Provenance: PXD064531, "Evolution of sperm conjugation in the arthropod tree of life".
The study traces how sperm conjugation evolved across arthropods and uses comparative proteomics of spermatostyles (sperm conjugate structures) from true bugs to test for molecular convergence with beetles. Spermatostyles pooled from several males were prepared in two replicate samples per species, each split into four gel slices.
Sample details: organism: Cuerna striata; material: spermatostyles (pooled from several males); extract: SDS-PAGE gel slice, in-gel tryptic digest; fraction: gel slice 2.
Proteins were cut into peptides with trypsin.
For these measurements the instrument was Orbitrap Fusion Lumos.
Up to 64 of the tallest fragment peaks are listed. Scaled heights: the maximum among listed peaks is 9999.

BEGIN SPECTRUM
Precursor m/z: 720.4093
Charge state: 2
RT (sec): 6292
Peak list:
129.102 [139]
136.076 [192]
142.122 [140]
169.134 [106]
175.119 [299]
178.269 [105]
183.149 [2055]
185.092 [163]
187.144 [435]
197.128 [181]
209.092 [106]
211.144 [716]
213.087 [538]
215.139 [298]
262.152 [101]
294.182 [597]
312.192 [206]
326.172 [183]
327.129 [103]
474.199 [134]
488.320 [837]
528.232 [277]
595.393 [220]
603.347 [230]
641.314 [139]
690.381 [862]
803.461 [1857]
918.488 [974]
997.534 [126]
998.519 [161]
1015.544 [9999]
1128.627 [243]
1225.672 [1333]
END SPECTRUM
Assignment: LTPIPDISDILSR (99%)
PTMs: none | Elemental formula: C64H110N16O21 | Theoretical neutral mass: 1438.8031 Da | Error: +0.6 ppm | Intensity explained: 95%
Labelled peaks:
175.119  y1
183.149  internal PI-CO
185.092  internal PD-CO
187.144  a2
197.128  b2-H2O
211.144  internal PI
213.087  internal PD
215.139  b2
262.152  y2
294.182  b3-H2O
312.192  b3
326.172  internal IPD
488.320  y4
528.232  internal PDISD
603.347  y5
641.314  internal PDISDI
690.381  y6
803.461  y7
918.488  y8
997.534  y9-H2O
998.519  y9-NH3
1015.544  y9
1128.627  y10
1225.672  y11